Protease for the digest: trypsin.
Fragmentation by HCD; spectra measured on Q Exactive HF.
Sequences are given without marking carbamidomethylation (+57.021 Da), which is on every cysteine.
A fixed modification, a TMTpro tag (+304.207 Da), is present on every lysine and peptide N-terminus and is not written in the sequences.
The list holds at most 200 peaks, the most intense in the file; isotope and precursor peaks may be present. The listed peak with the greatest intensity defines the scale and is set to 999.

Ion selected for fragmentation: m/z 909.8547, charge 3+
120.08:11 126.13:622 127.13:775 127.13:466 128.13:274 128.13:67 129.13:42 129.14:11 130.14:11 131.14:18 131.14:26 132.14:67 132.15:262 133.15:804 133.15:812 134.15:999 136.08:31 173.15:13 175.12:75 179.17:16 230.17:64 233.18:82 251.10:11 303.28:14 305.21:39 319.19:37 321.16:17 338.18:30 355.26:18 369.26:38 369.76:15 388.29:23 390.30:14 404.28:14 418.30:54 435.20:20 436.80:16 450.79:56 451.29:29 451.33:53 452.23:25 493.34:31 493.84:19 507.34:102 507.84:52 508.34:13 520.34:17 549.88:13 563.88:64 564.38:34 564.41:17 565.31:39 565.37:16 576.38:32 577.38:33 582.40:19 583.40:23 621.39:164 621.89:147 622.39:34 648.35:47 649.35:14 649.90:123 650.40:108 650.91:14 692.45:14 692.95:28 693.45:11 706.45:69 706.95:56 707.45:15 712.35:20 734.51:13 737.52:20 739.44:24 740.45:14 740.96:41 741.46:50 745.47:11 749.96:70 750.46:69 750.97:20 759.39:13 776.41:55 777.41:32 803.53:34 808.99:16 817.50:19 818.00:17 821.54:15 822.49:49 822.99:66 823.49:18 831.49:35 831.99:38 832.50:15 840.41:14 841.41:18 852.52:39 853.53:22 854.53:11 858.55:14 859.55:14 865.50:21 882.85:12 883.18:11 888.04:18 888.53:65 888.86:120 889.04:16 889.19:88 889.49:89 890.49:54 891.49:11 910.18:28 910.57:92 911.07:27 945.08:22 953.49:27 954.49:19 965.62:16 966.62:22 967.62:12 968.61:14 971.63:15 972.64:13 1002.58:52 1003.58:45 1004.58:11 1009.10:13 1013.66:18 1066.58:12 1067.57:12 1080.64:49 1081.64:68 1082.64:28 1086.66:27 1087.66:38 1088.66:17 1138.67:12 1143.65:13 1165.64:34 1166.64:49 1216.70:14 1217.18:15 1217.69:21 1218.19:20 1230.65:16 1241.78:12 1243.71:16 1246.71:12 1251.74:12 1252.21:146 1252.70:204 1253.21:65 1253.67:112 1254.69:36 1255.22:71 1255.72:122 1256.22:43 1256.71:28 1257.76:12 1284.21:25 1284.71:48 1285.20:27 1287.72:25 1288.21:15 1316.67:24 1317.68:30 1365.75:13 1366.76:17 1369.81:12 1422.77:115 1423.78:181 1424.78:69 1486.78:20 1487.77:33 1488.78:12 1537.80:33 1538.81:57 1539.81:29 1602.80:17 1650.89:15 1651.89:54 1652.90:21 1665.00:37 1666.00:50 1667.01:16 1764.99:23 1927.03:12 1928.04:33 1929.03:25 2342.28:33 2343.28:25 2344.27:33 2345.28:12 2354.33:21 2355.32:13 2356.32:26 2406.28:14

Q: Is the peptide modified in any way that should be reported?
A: Yes. To report: oxidation on M13.

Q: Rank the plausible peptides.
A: KYLLDGISYLLQM[+15.9949]LNYR
Confidence: 99%
Other candidates: -

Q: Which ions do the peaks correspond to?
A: [(126.13, "reporter ion"), (127.13, "reporter ion"), (127.13, "reporter ion"), (128.13, "reporter ion"), (128.13, "reporter ion"), (129.13, "reporter ion"), (129.14, "reporter ion"), (130.14, "reporter ion"), (131.14, "reporter ion"), (131.14, "reporter ion"), (132.14, "reporter ion"), (132.15, "reporter ion"), (133.15, "reporter ion"), (133.15, "reporter ion"), (134.15, "reporter ion"), (136.08, "imm(Y)"), (175.12, "y1"), (305.21, "cleaved tag"), (321.16, "y2-NH3"), (338.18, "y2"), (369.26, "b1(2+)"), (369.76, "b1(2+) 13C"), (435.20, "y3-NH3"), (450.79, "b2(2+)"), (451.29, "b2(2+) 13C"), (452.23, "y3"), (507.34, "b3(2+)"), (507.84, "b3(2+) 13C"), (508.34, "b3(2+) 13C2"), (563.88, "b4(2+)"), (564.38, "b4(2+) 13C"), (565.31, "y4"), (621.39, "b5(2+)"), (621.89, "b5(2+) 13C"), (622.39, "b5(2+) 13C2"), (648.35, "y5-CH4SO"), (649.35, "y5-CH4SO 13C"), (649.90, "b6(2+)"), (650.40, "b6(2+) 13C"), (650.91, "b6(2+) 13C2"), (706.45, "b7(2+)"), (706.95, "b7(2+) 13C"), (707.45, "b7(2+) 13C2"), (712.35, "y5"), (737.52, "b1"), (740.96, "b8-H2O(2+)"), (741.46, "b8-H2O(2+) 13C"), (749.96, "b8(2+)"), (750.46, "b8(2+) 13C"), (750.97, "b8(2+) 13C2"), (776.41, "y6-CH4SO"), (777.41, "y6-CH4SO 13C"), (822.49, "b9-H2O(2+)"), (822.99, "b9-H2O(2+) 13C"), (823.49, "b9-H2O(2+) 13C2"), (831.49, "b9(2+)"), (831.99, "b9(2+) 13C"), (832.50, "b9(2+) 13C2"), (840.41, "y6"), (888.04, "b10(2+)"), (889.49, "y7-CH4SO"), (890.49, "y7-CH4SO 13C"), (891.49, "y7-CH4SO 13C2"), (953.49, "y7"), (954.49, "y7 13C"), (1002.58, "y8-CH4SO"), (1003.58, "y8-CH4SO 13C"), (1004.58, "y8-CH4SO 13C2"), (1013.66, "b3"), (1066.58, "y8"), (1138.67, "b14(2+)"), (1165.64, "y9-CH4SO"), (1166.64, "y9-CH4SO 13C"), (1241.78, "b5"), (1316.67, "y10"), (1317.68, "y10 13C"), (1365.75, "y11-CH4SO"), (1422.77, "y12-CH4SO"), (1423.78, "y12-CH4SO 13C"), (1424.78, "y12-CH4SO 13C2"), (1486.78, "y12"), (1487.77, "y12 13C"), (1488.78, "y12 13C2"), (1537.80, "y13-CH4SO"), (1538.81, "y13-CH4SO 13C"), (1539.81, "y13-CH4SO 13C2"), (1650.89, "y14-CH4SO"), (1927.03, "y16-CH4SO")]

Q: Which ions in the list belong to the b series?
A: b1, b2, b3, b4, b5, b6, b7, b8, b9, b10 and b14.